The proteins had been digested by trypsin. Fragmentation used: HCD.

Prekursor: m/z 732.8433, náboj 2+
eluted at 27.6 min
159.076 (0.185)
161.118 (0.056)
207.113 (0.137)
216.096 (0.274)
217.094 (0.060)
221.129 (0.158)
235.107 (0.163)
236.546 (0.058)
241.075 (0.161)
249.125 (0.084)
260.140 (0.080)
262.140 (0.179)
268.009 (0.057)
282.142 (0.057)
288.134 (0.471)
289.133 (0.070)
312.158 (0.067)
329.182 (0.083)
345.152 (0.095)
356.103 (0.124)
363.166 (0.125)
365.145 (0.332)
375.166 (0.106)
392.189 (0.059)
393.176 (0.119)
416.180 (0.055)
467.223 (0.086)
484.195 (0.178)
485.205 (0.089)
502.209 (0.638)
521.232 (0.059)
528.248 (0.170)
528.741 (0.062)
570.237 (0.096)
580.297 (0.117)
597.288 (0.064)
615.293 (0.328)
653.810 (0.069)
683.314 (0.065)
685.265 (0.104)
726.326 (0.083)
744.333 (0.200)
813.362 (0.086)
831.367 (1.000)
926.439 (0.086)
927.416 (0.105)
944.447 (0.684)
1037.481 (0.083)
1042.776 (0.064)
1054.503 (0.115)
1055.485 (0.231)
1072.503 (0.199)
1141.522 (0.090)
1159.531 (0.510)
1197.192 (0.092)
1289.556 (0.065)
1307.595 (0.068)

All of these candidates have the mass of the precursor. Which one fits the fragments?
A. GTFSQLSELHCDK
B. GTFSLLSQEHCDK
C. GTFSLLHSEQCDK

A

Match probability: 0.99
Peak identities:
- b(2), 159.076
- FS-28 internal, 207.113
- SQ internal, 216.096
- TF-28 internal, 221.129
- FS internal, 235.107
- HC internal, 241.075
- TF internal, 249.125
- y(2), 262.140
- b(3)-18, 288.134
- SQL internal, 329.182
- FSQ-18 internal, 345.152
- HCD internal, 356.103
- FSQ internal, 363.166
- y(3), 365.145
- b(4)-18, 375.166
- b(4), 393.176
- y(7)^2, 416.180
- SELH internal, 467.223
- y(4)-18, 484.195
- y(4), 502.209
- b(5), 521.232
- y(9)-17^2, 528.248
- y(5)-18, 597.288
- y(5), 615.293
- y(11)^2, 653.810
- y(6)-18, 726.326
- y(6), 744.333
- y(7)-18, 813.362
- y(7), 831.367
- y(8)-18, 926.439
- y(8)-17, 927.416
- y(8), 944.447
- y(9)-18, 1054.503
- y(9)-17, 1055.485
- y(9), 1072.503
- y(10)-18, 1141.522
- y(10), 1159.531